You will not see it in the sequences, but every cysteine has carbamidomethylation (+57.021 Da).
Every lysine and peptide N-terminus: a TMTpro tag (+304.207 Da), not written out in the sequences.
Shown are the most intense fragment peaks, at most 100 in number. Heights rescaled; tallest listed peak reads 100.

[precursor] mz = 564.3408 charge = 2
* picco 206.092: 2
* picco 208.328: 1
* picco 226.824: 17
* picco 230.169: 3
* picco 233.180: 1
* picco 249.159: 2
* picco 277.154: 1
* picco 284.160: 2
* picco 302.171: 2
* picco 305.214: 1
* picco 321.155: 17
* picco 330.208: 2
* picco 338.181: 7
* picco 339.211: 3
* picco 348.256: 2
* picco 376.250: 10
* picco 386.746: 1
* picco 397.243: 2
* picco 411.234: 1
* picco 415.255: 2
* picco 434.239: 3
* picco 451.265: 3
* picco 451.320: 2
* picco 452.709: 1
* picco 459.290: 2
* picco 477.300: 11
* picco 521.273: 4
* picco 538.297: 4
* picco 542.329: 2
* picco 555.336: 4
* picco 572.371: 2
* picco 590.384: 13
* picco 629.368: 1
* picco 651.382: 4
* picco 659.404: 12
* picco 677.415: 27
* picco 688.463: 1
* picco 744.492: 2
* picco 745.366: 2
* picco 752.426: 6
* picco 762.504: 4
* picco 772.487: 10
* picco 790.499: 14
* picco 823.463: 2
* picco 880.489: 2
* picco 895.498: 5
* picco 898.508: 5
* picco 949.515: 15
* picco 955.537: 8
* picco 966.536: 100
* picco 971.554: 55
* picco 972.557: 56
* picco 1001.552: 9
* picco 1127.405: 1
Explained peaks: 338.18: y_2 +YR, 451.27: y_3 +L, 538.30: y_4 +S, 651.38: y_5 +I, 752.43: y_6 +T, 376.25: b_1 +A, 477.30: b_2 +T, 590.38: b_3 +I, 677.42: b_4 +S, 790.50: b_5 +L, 321.16: y_2-NH3, 434.24: y_3-NH3, 521.27: y_4-NH3, 459.29: b_2-H2O, 572.37: b_3-H2O, 659.40: b_4-H2O, 772.49: b_5-H2O, 348.26: a_1, 762.50: a_5, 555.34: p-H2O^2, 284.16: internal TIS-H2O, 302.17: internal TIS, 415.26: internal TISL, 305.21: tag ion
Match: ATISLYR - 0.99
Modified residues: only the fixed ones
Calculated monoisotopic mass: 1126.6671 Da
Mass error: -0.0 ppm
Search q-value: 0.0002
Measured neutral mass: 1126.667 Da

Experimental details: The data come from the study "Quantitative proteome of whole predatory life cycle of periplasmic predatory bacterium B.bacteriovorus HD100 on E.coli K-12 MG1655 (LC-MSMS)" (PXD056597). The sample originates from Bdellovibrio bacteriovorus HD100. Experimental condition: strain: HD100 and K-12 MG1655; material: cell pellet; genotype: wild type; medium: Ca/HEPES buffer. Enzyme: trypsin. Note that the instrument was Orbitrap Fusion Lumos.